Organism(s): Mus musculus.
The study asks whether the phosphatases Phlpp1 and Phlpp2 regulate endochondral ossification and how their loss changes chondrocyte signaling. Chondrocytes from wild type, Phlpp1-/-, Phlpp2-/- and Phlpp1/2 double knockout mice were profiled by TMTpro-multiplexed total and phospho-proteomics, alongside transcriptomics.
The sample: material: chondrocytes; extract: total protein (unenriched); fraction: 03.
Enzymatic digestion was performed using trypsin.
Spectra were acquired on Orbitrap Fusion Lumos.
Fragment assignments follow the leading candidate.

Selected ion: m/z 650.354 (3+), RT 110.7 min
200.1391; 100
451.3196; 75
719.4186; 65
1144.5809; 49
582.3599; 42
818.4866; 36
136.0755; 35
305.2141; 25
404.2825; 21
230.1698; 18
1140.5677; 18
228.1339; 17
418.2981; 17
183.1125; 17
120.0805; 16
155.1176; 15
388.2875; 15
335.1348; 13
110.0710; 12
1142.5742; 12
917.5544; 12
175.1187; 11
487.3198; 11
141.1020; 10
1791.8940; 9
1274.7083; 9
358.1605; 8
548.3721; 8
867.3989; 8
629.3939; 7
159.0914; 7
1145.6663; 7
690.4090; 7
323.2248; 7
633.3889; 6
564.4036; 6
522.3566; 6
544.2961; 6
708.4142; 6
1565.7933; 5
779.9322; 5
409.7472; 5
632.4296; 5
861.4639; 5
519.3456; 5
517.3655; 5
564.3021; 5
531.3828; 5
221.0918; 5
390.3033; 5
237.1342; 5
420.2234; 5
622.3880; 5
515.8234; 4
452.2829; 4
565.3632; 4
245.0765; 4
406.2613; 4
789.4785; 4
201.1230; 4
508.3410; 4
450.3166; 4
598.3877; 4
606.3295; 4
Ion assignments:
* 200.14 = a2
* 451.32 = y1
* 719.42 = y3
* 582.36 = y2
* 818.49 = y4
* 136.08 = immonium Y
* 305.21 = tag ion
* 228.13 = b2
* 335.13 = int(YGN)
* 110.07 = immonium H
* 917.55 = y5
* 1274.71 = y8
* 358.16 = int(IED)
* 1145.67 = y7
* 779.93 = y11 2+
* 409.75 = y4 2+
* 861.46 = y12 2+
* 221.09 = int(YG)
* 237.13 = int(VH)
* 515.82 = y6 2+
* 245.08 = int(ED)
Assignment: NIYGNIEDLVVHMK(tmtpro)
Reliability: very strong, 99%
Formula: C81[13C]7H142N20[15N]2O25S
Monoisotopic mass: 1948.0413 Da
Intensity explained: 56%
Protein's organism: Mus musculus
Precursor neutral mass: 1948.040 Da